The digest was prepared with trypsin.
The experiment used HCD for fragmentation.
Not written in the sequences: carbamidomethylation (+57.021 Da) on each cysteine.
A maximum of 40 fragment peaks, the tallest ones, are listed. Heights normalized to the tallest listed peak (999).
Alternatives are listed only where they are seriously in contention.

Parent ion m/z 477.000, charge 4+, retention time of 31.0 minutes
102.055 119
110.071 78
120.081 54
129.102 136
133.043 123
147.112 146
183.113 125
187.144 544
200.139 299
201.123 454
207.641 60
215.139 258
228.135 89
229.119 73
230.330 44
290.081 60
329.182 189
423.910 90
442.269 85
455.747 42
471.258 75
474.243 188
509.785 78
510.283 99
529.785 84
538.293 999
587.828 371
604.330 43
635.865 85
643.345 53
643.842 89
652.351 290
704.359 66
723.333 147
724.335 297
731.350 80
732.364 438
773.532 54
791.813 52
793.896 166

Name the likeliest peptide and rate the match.
TLNICEVGTIRCANRK 99%

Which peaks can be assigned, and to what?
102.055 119 immonium E
110.071 78 unknown
120.081 54 unknown
129.102 136 y1-H2O
133.043 123 immonium C(cam)
147.112 146 y1
183.113 125 unknown
187.144 544 a2
200.139 299 internal-LN-CO
201.123 454 internal-EV-CO
207.641 60 unknown
215.139 258 b2
228.135 89 internal-LN
229.119 73 internal-EV
230.330 44 unknown
290.081 60 internal-CE
329.182 189 b3
423.910 90 unknown
442.269 85 b4
455.747 42 unknown
471.258 75 unknown
474.243 188 unknown
509.785 78 y8 2+
510.283 99 y8 2+ 13C
529.785 84 y9-NH3 2+
538.293 999 y9 2+
587.828 371 y10 2+
604.330 43 unknown
635.865 85 unknown
643.345 53 y11-H2O 2+
643.842 89 y11-NH3 2+
652.351 290 y11 2+
704.359 66 unknown
723.333 147 unknown
724.335 297 unknown
731.350 80 b6
732.364 438 y12 2+
773.532 54 unknown
791.813 52 unknown
793.896 166 unknown

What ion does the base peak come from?
Identity of m/z 538.293: y9 2+ - the last 9 residues (GTIRCANRK), charge 2+.

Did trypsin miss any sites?
After R11 and R15; 2 in total.